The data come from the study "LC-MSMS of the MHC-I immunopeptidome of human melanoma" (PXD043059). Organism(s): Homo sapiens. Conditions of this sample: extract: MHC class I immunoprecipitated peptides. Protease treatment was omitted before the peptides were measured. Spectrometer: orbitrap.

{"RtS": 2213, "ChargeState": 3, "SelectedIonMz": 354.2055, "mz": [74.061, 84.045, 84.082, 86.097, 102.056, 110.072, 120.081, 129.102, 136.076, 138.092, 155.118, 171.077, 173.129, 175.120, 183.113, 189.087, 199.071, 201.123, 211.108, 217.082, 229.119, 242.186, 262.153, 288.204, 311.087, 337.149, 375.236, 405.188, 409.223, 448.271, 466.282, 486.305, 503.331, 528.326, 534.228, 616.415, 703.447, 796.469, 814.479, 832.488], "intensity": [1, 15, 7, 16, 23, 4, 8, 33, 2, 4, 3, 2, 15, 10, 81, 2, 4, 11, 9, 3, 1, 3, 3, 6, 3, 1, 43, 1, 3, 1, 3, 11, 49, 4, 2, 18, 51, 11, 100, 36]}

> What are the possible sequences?
EVESLKSIR
P(correct): 99%

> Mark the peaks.
175.120 is y1, 288.204 is y2, 375.236 is y3, 503.331 is y4, 616.415 is y5, 703.447 is y6, 832.488 is y7, 466.282 is y8²⁺, 229.119 is b2, 486.305 is y4-NH3, 814.479 is y7-H2O, 211.108 is b2-H2O, 102.056 is a1, 201.123 is a2, 189.087 is internal ES-CO, 199.071 is internal ES-H2O, 217.082 is internal ES, 242.186 is internal LK, 84.045 is E-H2O immonium, 84.082 is K-NH3 immonium, 86.097 is L/I immonium

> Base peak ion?
m/z: 814.479 | Ion: y7-H2O | Description: the last 7 residues (ESLKSIR), charge 1+ after loss of water